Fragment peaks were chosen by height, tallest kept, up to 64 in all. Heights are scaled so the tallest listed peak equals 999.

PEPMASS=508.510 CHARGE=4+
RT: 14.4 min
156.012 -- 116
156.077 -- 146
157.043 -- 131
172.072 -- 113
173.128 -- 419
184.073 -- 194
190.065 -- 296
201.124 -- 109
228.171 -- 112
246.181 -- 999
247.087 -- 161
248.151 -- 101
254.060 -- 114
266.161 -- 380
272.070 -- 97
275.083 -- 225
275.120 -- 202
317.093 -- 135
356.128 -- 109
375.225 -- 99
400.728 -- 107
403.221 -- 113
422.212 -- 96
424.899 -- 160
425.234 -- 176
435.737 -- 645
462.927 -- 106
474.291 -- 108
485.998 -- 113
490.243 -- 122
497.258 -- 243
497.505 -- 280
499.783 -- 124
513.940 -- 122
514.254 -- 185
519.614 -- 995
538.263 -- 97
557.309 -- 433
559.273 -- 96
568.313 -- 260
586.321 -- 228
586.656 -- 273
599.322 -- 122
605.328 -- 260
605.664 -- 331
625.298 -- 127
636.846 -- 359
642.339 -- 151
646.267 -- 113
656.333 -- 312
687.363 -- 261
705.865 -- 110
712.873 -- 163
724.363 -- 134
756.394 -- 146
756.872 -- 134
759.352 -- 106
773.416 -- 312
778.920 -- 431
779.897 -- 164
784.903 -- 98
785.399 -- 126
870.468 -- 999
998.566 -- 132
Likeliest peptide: [Carbamidomethyl]-C[Carbamidomethyl]GSLGNIHHKPGGGQVEVK 0.65; else another sequence or form 0.35
Fragment assignments: y2 +VK = 246.18, y3 +E = 375.23, y4 +V = 474.29, y8 = 773.42, y9 +P = 870.47, y9^2+ = 435.74, y10 +K = 998.57, y10^2+ = 499.78, y11^2+ +H = 568.31, y12^2+ +H = 636.85, y12^3+ = 424.90, y15^2+ +GNI = 778.92, y15^3+ = 519.61, y16^3+ +L = 557.31, y17^3+ +S = 586.32, y18^3+ +G = 605.33, b2 +[Carbamidomethyl]-C[Carbamidomethyl]G = 275.08, b6 = 646.27, b7 +I = 759.35, y2-H2O = 228.17, y6-NH3 = 642.34, y8-NH3 = 756.39, a1 = 190.07, a2 = 247.09, GN internal = 172.07, SL-CO internal = 173.13, SL internal = 201.12, HK internal = 266.16, HHK internal = 403.22, GNIH internal = 422.21, y12^3+ 13C = 425.23, y17^3+ 13C = 586.66, y18^3+ 13C = 605.66

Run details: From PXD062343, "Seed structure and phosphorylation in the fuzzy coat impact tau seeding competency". Material from Homo sapiens was analysed. Experimental condition: treatment: GSK3 beta + SAPK4 (MAPK13) + CK1 delta kinases. Cleaved with trypsin. Measured on Orbitrap Exploris 480 (HCD).